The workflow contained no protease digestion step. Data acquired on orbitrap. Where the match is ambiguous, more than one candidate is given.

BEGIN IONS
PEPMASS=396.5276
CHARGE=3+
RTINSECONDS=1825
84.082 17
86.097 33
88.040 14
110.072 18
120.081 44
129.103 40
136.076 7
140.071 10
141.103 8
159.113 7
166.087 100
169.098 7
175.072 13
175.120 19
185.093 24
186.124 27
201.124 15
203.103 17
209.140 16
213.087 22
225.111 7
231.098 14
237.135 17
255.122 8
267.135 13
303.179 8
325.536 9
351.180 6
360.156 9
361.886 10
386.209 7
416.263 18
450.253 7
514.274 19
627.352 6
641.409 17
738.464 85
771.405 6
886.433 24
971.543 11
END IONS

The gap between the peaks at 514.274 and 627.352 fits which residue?
The difference is 113.078, which corresponds to leucine or isoleucine (L/I), residue mass 113.084.

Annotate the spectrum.
y1 +R 175.120, y4 +THT 514.274, y5 +L 627.352, y7 +GS 771.405, y7 2+ 386.209, y8 +D 886.433, a1 88.040, a2 175.072, Imm-L/I 86.097, Imm-H 110.072

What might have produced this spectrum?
{"DSVDGSLTHTR": "99%"}

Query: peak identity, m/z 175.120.
The peak at m/z 175.120 is the ion y1, which here means the last residue (R), charge 1+.